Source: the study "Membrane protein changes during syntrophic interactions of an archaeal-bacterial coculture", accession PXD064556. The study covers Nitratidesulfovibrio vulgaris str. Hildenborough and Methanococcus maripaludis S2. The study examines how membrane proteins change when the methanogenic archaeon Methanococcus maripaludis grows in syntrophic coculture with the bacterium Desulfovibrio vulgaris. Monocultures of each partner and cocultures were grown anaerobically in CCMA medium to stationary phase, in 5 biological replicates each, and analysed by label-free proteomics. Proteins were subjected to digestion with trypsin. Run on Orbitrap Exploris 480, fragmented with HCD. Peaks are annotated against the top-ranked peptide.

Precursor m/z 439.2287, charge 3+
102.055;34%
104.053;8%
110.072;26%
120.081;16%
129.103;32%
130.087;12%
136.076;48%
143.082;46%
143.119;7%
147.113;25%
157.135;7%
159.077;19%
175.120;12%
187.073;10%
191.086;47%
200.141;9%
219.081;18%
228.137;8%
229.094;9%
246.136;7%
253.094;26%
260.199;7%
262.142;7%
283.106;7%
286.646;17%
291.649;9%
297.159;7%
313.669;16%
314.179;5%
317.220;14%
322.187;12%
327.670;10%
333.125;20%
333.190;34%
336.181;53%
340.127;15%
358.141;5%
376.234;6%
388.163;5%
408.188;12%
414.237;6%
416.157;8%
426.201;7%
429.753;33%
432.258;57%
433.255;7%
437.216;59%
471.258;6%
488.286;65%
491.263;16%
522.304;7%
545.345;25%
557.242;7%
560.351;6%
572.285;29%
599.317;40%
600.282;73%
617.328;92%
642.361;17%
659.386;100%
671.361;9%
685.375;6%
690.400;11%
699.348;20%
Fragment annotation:
y1 147.113
y2 260.199
y3 317.220
y5 488.286
y6 617.328
b3 322.187
b4 437.216
b5 600.282
b6 699.348
y1-H2O 129.103
y1-NH3 130.087
y4-NH3 414.237
y5-NH3 471.258
y6-H2O 599.317
a2 157.135
a5 572.285
int(GNG) 229.094
int(HDY) 416.157
immonium E 102.055
immonium H 110.072
immonium Y 136.076
Likeliest peptide: AIHDYVEGNGLK (firm)
Modified residues: none; Formula: C58H90N16O19; Calculated mass: 1314.6568 Da; Precursor mass error: +5.7 ppm; Bonds covered: 8 of 11; Neutral mass: 1314.664 Da; Order not shown by the fragments: A1-H3, G8-N9